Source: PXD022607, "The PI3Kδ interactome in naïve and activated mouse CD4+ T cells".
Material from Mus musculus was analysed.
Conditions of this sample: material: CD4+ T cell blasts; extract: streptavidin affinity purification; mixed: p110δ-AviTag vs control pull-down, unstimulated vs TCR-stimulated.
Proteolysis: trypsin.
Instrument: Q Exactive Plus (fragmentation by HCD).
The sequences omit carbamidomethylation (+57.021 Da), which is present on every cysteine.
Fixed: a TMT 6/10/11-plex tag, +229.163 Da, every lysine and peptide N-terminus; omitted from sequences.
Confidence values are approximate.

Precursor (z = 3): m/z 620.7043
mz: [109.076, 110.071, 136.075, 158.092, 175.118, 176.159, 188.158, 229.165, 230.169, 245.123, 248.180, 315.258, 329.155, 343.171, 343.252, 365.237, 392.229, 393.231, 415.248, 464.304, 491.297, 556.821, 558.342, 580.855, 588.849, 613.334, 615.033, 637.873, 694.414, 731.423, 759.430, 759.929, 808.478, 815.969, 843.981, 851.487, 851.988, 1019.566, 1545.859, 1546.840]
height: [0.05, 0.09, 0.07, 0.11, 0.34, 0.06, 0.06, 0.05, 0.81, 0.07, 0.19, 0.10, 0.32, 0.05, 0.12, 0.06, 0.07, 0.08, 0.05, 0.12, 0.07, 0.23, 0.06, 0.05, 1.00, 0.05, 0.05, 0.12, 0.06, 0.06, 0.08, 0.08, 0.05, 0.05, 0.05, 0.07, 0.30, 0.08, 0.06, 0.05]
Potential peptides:
1) LSQASSKNLLNAR: secure
Chemical formula: C74[13C]8H144N22[15N]2O24 | Error: -4.5 ppm | Matched intensity: 37% | Cleavages seen: 6 of 12 | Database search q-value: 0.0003 | Precursor neutral mass: 1859.091 Da | Order not shown by the fragments: S2-Q3, A4-K7, L10-A12
Fragment matches: 158.092 [y(1)-NH3+], 175.118 [y(1)+], 230.169 [intact tag], 315.258 [a(1)+], 343.171 [y(3)-NH3+], 343.252 [b(1)+], 558.342 [b(3)+], 580.855 [b(7)++], 615.033 [parent-NH3+++], 637.873 [b(8)++], 694.414 [b(9)++], 759.430 [y(12)++], 759.929 [y(12)++ 13C]